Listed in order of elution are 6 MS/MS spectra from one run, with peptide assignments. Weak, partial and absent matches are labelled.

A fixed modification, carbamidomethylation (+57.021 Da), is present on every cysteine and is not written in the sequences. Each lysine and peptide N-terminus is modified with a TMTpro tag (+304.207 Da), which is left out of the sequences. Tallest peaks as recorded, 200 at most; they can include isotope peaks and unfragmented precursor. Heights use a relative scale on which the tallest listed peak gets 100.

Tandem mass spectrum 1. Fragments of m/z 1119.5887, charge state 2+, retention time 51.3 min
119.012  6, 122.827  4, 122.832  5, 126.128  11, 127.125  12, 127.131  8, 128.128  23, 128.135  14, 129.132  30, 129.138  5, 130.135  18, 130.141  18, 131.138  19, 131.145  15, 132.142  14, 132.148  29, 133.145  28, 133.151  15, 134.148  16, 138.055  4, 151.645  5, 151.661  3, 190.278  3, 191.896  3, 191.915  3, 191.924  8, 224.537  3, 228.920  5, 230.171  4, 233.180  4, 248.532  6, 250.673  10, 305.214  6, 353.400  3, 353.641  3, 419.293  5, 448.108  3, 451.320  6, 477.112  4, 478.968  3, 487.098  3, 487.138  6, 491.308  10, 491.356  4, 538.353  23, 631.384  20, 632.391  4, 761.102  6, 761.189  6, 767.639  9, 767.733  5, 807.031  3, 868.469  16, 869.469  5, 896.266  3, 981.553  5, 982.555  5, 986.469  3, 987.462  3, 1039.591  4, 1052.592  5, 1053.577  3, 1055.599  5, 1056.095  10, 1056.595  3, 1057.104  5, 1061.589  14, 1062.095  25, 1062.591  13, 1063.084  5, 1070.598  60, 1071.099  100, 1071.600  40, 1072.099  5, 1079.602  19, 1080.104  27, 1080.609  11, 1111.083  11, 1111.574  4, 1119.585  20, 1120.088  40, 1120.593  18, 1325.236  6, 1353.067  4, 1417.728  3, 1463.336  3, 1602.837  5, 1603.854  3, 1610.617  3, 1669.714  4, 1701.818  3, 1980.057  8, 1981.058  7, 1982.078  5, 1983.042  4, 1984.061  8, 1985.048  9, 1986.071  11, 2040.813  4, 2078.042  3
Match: RS[+79.9663]TQESLAIGGTDSK
ID confidence: about even, 50%
Competing matches: RST[+79.9663]QESLAIGGTDSK [about even, 40%]; RSTQES[+79.9663]LAIGGTDSK [less likely, 5%]
The fragments leave the site open.
Ion assignments (first sequence): 1071.099 precursor-H3PO4^2 iso1, 1070.598 precursor-H3PO4^2, 1071.600 precursor-H3PO4^2 iso2, 1120.088 precursor^2 iso1, 129.132 tag reporter, 132.148 tag reporter, 133.145 tag reporter, 538.353 y(2), 128.128 tag reporter, 631.384 b(3)-H3PO4, 1119.585 precursor^2, 131.138 tag reporter, 130.135 tag reporter, 130.141 tag reporter, 1120.593 precursor^2 iso2, 868.469 y(6), 134.148 tag reporter, 131.145 tag reporter, 133.151 tag reporter, 132.142 tag reporter, 128.135 tag reporter, 127.125 tag reporter, 126.128 tag reporter, 1111.083 precursor-NH3^2, 127.131 tag reporter, 451.320 y(1), 305.214 whole tag, 869.469 y(6) iso1, 1072.099 precursor-H3PO4^2 iso3, 1602.837 b(13)-H3PO4, 981.553 y(7), 129.138 tag reporter, 982.555 y(7) iso1, 1052.592 y(8), 1111.574 precursor-NH3^2 iso1, 632.391 b(3)-H3PO4 iso1, 986.469 b(5)

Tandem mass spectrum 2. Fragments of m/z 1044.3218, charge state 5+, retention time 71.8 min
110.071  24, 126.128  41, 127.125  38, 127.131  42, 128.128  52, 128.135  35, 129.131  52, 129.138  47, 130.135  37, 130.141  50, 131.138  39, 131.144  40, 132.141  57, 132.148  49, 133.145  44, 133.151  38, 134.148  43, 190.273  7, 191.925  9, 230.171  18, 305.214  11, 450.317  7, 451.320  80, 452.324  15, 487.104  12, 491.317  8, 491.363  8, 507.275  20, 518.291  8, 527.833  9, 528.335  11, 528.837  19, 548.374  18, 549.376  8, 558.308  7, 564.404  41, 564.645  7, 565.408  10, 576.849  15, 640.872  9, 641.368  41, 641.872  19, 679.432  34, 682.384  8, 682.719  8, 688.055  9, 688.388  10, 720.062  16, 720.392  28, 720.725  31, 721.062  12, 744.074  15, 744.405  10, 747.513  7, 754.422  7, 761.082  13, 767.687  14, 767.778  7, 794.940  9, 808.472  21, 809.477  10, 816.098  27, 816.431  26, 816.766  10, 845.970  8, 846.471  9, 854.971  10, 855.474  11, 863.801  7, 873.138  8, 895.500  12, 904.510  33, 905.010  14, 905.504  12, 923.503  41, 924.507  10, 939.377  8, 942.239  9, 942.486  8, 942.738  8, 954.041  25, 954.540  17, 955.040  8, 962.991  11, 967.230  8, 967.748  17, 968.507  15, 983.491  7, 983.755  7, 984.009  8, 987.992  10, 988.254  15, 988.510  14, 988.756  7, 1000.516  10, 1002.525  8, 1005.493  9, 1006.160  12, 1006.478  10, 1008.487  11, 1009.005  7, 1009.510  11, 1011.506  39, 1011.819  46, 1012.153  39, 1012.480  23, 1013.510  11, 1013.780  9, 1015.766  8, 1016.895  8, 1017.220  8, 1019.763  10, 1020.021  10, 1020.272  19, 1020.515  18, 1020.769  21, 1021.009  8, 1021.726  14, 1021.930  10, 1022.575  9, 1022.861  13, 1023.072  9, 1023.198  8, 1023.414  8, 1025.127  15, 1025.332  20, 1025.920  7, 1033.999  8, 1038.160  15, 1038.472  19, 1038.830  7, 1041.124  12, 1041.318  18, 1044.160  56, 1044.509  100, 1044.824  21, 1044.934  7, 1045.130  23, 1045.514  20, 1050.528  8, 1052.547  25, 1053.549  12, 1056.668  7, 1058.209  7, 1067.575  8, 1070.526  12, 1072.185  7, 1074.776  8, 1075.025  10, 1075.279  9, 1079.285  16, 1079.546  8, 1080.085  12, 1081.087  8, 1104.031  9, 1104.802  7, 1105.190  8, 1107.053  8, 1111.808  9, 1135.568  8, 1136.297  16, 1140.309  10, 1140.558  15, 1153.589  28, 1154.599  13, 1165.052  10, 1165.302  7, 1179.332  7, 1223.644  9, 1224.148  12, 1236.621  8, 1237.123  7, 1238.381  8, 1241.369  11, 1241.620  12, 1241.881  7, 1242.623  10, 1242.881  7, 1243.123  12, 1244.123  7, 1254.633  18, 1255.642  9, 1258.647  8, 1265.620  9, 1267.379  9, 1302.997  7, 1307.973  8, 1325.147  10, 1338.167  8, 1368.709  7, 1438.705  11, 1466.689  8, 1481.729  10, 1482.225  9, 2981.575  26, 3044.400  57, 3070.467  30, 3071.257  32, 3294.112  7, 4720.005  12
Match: SDGGVKEPQTTVVHNATDGIKGS[+79.9663]TESCNTTTEDEDLK
ID confidence: less likely, 35%
Competing matches: SDGGVKEPQTTVVHNATDGIKGSTES[+79.9663]CNTTTEDEDLK [less likely, 35%]; SDGGVKEPQTTVVHNATDGIKGST[+79.9663]ESCNTTTEDEDLK [less likely, 15%]; SDGGVKEPQTTVVHNATDGIKGSTESCNT[+79.9663]TTEDEDLK [less likely, 5%]
The fragments leave the site open.
Ion assignments (first sequence): 451.320 y(1), 132.141 tag reporter, 129.131 tag reporter, 128.128 tag reporter, 130.141 tag reporter, 132.148 tag reporter, 129.138 tag reporter, 133.145 tag reporter, 134.148 tag reporter, 127.131 tag reporter, 923.503 y(5), 641.368 b(7)^2, 126.128 tag reporter, 564.404 y(2), 131.144 tag reporter, 131.138 tag reporter, 127.125 tag reporter, 133.151 tag reporter, 130.135 tag reporter, 128.135 tag reporter, 679.432 y(3), 904.510 b(12)^2, 720.392 b(5), 1153.589 y(7), 1052.547 y(6), 954.041 b(13)^2, 110.071 Imm-H, 808.472 y(4), 507.275 b(2), 641.872 b(7)^2 iso1, 1254.633 y(8), 954.540 b(13)^2 iso1, 720.062 b(15)^3, 576.849 b(6)^2, 452.324 y(1) iso1, 905.010 b(12)^2 iso1, 1154.599 y(7) iso1, 895.500 b(12)-H2O^2, 905.504 b(12)^2 iso2, 1053.549 y(6) iso1, 305.214 whole tag, 855.474 b(11)^2 iso1, 565.408 y(2) iso1, 854.971 b(11)^2, 809.477 y(4) iso1, 924.507 y(5) iso1, 1481.729 y(22)-H3PO4^2, 1255.642 y(8) iso1, 1482.225 y(22)-H3PO4^2 iso1, 846.471 b(11)-H2O^2 iso1, 1022.575 b(14)^2, 1023.072 b(14)^2 iso1, 955.040 b(13)^2 iso2, 1338.167 y(19)-H3PO4^2, 845.970 b(11)-H2O^2, 1236.621 y(8)-H2O, 1135.568 y(7)-H2O

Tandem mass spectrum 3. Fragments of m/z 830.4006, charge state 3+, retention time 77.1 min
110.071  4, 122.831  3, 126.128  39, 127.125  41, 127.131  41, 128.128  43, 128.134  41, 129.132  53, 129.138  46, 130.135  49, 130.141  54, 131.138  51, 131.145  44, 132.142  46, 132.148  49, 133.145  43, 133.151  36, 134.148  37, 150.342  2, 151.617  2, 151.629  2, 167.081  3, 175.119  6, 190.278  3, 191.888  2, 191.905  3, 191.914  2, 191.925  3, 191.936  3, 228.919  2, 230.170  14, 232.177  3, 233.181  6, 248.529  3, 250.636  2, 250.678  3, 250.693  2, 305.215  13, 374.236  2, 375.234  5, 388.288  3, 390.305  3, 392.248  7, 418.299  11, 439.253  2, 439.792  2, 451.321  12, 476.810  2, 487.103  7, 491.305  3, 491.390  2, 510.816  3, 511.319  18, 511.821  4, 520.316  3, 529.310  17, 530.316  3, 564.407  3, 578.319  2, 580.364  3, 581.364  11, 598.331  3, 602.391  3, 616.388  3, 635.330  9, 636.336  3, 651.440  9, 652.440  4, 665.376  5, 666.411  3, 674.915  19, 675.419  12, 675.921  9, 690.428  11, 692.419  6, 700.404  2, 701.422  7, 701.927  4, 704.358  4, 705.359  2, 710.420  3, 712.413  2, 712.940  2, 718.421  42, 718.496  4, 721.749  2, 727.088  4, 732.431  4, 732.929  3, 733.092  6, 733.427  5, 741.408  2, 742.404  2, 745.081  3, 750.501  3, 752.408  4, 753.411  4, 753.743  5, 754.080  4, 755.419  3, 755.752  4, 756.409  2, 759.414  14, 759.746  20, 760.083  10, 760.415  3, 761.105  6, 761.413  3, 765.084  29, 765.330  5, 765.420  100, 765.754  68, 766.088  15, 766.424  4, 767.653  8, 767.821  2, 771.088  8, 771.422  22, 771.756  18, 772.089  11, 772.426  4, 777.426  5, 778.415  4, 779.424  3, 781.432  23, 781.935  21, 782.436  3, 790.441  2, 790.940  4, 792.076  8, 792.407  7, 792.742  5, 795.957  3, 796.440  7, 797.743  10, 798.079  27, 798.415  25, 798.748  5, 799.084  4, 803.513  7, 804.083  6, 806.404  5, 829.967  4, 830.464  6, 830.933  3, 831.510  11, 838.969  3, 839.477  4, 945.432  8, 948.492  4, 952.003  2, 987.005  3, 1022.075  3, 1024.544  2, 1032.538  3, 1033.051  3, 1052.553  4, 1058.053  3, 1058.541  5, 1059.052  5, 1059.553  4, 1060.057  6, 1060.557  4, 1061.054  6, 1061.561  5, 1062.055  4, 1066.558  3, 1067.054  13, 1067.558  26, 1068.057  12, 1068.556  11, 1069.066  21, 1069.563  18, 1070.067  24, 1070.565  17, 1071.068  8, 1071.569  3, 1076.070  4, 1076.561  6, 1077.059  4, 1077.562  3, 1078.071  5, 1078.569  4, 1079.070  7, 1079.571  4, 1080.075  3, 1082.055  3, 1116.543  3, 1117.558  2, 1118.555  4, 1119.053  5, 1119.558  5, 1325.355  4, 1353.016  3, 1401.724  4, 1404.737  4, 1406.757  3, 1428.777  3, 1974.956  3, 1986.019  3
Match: SQDS[+79.9663]GS[+79.9663]DNRINTVSLK
ID confidence: highly likely, 90%
Ion assignments: 130.141 tag reporter, 129.132 tag reporter, 131.138 tag reporter, 132.148 tag reporter, 130.135 tag reporter, 132.142 tag reporter, 129.138 tag reporter, 131.145 tag reporter, 128.128 tag reporter, 133.145 tag reporter, 127.131 tag reporter, 128.134 tag reporter, 127.125 tag reporter, 126.128 tag reporter, 134.148 tag reporter, 133.151 tag reporter, 674.915 y(9)^2, 305.215 whole tag, 675.419 y(9)^2 iso1, 451.321 y(1), 797.743 precursor-H3PO4^3, 675.921 y(9)^2 iso2, 635.330 b(3), 651.440 y(3), 392.248 b(1), 733.427 y(10)^2 iso2, 732.431 y(10)^2, 652.440 y(3) iso1, 704.358 b(4)-H3PO4, 564.407 y(2), 732.929 y(10)^2 iso1, 666.411 y(9)-NH3^2, 750.501 y(4), 636.336 b(3) iso1, 705.359 b(4)-H3PO4 iso1

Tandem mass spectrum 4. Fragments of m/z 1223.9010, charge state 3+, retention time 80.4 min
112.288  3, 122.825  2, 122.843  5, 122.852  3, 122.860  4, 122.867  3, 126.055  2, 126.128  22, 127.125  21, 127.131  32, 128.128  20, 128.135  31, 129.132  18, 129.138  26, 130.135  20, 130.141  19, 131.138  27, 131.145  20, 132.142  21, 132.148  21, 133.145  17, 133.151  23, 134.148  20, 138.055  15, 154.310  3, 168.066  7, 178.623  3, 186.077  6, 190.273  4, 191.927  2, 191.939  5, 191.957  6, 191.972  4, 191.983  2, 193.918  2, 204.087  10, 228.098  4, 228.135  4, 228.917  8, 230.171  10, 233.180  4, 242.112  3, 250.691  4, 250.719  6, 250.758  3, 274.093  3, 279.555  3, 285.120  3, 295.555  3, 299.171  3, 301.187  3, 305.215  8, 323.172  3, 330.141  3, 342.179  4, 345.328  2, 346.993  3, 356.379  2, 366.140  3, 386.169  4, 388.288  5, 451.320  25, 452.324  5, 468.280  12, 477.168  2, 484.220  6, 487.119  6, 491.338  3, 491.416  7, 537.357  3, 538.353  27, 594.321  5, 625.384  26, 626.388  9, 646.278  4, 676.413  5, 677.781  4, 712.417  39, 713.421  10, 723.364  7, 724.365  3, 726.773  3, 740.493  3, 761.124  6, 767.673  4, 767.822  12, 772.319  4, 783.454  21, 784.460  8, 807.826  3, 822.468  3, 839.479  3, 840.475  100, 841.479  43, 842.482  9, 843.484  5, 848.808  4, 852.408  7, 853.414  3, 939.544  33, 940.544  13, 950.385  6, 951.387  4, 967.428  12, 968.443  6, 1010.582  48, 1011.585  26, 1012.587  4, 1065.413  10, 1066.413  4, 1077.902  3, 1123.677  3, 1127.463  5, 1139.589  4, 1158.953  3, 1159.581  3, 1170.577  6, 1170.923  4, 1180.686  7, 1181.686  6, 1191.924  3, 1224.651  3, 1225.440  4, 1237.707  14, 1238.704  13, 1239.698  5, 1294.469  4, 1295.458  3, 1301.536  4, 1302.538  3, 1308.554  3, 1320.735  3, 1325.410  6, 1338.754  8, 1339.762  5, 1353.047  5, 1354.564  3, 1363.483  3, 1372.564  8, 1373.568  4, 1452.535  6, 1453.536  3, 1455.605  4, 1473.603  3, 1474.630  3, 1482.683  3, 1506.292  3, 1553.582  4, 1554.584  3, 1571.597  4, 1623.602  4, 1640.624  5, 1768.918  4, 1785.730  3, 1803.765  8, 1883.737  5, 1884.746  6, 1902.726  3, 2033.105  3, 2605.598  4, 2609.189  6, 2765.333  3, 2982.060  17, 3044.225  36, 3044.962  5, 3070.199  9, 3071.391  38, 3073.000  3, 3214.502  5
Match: YGS[+79.9663]EEDCSSATSGSVGANSTTGGIAVGASSSK
ID confidence: almost certain, 99%
Ion assignments: 840.475 y(6), 1010.582 y(8), 841.479 y(6) iso1, 712.417 y(4), 939.544 y(7), 127.131 tag reporter, 128.135 tag reporter, 538.353 y(2), 131.138 tag reporter, 625.384 y(3), 129.138 tag reporter, 1011.585 y(8) iso1, 451.320 y(1), 133.151 tag reporter, 126.128 tag reporter, 132.142 tag reporter, 127.125 tag reporter, 132.148 tag reporter, 783.454 y(5), 134.148 tag reporter, 131.145 tag reporter, 130.135 tag reporter, 128.128 tag reporter, 130.141 tag reporter, 129.132 tag reporter, 133.145 tag reporter, 1237.707 y(11), 940.544 y(7) iso1, 1238.704 y(11) iso1, 468.280 b(1), 967.428 b(6)-H3PO4, 713.421 y(4) iso1, 1065.413 b(6), 626.388 y(3) iso1, 842.482 y(6) iso2, 1372.564 b(10)-H3PO4, 1338.754 y(12), 784.460 y(5) iso1, 305.215 whole tag, 1803.765 b(15)-H3PO4, 852.408 b(5)-H3PO4, 1180.686 y(10), 723.364 b(4)-H3PO4, 950.385 b(5), 1452.535 b(10)-H2O, 1181.686 y(10) iso1, 1884.746 b(15)-H2O iso1, 594.321 b(3)-H3PO4, 452.324 y(1) iso1, 1339.762 y(12) iso1, 1640.624 b(12)-H2O, 843.484 y(6) iso3, 1239.698 y(11) iso2, 1883.737 b(15)-H2O, 1127.463 b(7)-H3PO4, 951.387 b(5) iso1, 1571.597 b(11), 1373.568 b(10)-H3PO4 iso1, 1301.536 b(9)-H3PO4, 228.135 int(VGA), 1553.582 b(11)-H2O, 1066.413 b(6) iso1, 1012.587 y(8) iso2, 342.179 int(VGAN), 1294.469 b(8)-H2O, 330.141 int(GANS), 1473.603 b(11)-H3PO4, 724.365 b(4)-H3PO4 iso1, 822.468 y(6)-H2O, 1320.735 y(12)-H2O, 1453.536 b(10)-H2O iso1, 1554.584 b(11)-H2O iso1, 1302.538 b(9)-H3PO4 iso1, 853.414 b(5)-H3PO4 iso1, 299.171 int(GGIA)

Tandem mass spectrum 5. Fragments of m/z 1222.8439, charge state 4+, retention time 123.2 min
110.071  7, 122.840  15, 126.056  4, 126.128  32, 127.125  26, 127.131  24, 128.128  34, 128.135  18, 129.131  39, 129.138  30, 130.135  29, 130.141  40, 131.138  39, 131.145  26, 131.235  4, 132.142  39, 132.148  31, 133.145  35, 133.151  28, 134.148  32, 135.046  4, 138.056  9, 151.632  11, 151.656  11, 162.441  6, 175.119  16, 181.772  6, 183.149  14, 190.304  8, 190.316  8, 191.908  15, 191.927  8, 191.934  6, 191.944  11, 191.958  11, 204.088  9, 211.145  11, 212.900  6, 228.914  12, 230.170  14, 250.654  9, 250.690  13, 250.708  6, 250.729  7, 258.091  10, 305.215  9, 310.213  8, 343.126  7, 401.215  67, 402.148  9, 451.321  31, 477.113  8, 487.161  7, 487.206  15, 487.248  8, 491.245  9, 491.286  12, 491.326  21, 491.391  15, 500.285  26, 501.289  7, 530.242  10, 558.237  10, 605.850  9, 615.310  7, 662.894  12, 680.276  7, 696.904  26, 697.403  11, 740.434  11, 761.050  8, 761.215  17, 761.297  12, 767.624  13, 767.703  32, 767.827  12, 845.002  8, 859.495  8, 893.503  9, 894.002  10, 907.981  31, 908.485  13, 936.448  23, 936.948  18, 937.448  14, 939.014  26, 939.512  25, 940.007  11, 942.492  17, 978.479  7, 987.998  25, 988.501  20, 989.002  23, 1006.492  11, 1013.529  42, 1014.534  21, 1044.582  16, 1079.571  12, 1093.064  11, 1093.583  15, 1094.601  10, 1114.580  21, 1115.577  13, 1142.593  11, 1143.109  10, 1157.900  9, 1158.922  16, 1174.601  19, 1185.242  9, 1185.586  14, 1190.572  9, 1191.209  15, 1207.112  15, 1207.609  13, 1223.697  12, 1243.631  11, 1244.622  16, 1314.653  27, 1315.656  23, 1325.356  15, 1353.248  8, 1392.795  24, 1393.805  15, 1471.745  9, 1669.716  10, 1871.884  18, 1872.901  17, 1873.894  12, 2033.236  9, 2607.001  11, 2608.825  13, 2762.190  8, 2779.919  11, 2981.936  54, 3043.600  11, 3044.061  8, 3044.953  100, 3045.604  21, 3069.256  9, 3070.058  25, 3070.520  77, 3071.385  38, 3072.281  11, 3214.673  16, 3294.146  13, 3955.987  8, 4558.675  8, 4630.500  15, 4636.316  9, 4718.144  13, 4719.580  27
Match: SQKEELS[+79.9663]PGGLCPLVESTSEEAPCGSGVAETPLSTDVPER
ID confidence: highly likely, 90%
Ion assignments: 401.215 y(3), 1013.529 y(9), 130.141 tag reporter, 129.131 tag reporter, 131.138 tag reporter, 132.142 tag reporter, 133.145 tag reporter, 128.128 tag reporter, 126.128 tag reporter, 134.148 tag reporter, 907.981 b(11)^2, 132.148 tag reporter, 129.138 tag reporter, 130.135 tag reporter, 133.151 tag reporter, 1314.653 y(12), 696.904 b(7)-H3PO4^2, 127.125 tag reporter, 500.285 y(4), 131.145 tag reporter, 939.014 b(12)-H3PO4^2, 987.998 b(12)^2, 939.512 b(12)-H3PO4^2 iso1, 1392.795 b(7)-H3PO4, 127.131 tag reporter, 936.448 y(18)^2, 1315.656 y(12) iso1, 989.002 b(12)^2 iso2, 1114.580 y(10), 1014.534 y(9) iso1, 988.501 b(12)^2 iso1, 128.135 tag reporter, 1871.884 y(18), 936.948 y(18)^2 iso1, 1872.901 y(18) iso1, 175.119 y(1), 1393.805 b(7)-H3PO4 iso1, 1207.112 b(16)^2, 937.448 y(18)^2 iso2, 908.485 b(11)^2 iso1, 1207.609 b(16)^2 iso1, 1115.577 y(10) iso1, 1873.894 y(18) iso2, 697.403 b(7)-H3PO4^2 iso1, 1093.064 b(14)^2, 940.007 b(12)-H3PO4^2 iso2, 1142.593 b(15)^2, 1243.631 y(11), 558.237 int(PCGSGV), 605.850 b(5)^2, 305.215 whole tag, 402.148 int(PCGS), 310.213 int(PLV), 501.289 y(4) iso1, 615.310 y(5)

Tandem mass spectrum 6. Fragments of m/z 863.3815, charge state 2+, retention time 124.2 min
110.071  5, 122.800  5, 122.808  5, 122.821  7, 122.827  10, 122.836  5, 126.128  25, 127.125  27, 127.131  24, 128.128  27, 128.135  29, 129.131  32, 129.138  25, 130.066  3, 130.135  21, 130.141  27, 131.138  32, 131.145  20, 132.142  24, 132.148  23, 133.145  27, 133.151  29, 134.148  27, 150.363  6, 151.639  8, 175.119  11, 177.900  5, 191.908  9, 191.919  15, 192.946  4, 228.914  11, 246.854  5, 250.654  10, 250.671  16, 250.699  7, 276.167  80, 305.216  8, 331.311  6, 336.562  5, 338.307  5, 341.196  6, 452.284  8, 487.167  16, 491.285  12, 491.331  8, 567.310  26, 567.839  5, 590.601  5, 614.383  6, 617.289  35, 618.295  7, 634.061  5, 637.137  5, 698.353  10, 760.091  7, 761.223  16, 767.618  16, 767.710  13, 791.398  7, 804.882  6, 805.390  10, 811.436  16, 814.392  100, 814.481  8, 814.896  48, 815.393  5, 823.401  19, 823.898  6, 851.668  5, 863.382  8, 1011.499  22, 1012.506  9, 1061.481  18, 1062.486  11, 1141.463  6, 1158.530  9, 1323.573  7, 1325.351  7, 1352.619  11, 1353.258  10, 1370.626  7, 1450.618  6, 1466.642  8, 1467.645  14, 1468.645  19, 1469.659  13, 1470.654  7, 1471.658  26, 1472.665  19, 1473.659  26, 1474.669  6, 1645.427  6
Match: FDMLMS[+79.9663]PEDTR
ID confidence: almost certain, 99%
Ion assignments: 814.392 precursor-H3PO4^2, 276.167 y(2), 814.896 precursor-H3PO4^2 iso1, 617.289 y(5), 129.131 tag reporter, 131.138 tag reporter, 133.151 tag reporter, 128.135 tag reporter, 128.128 tag reporter, 133.145 tag reporter, 127.125 tag reporter, 134.148 tag reporter, 130.141 tag reporter, 567.310 b(2), 129.138 tag reporter, 126.128 tag reporter, 127.131 tag reporter, 132.142 tag reporter, 132.148 tag reporter, 1011.499 b(6)-H3PO4, 130.135 tag reporter, 131.145 tag reporter, 1061.481 y(9)-H3PO4, 811.436 b(4), 1352.619 b(9)-H3PO4, 175.119 y(1), 1062.486 y(9)-H3PO4 iso1, 698.353 b(3), 1012.506 b(6)-H3PO4 iso1, 305.216 whole tag, 452.284 b(1), 863.382 precursor^2, 618.295 y(5) iso1, 815.393 precursor-H3PO4^2 iso2

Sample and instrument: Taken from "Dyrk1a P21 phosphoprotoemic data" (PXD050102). Species: Mus musculus. Experimental condition: material: whole brain; time: postnatal day 21; extract: phosphopeptide immunoaffinity enrichment. Digested with trypsin. The fragmentation method was HCD, and the measurements were made on Orbitrap Fusion.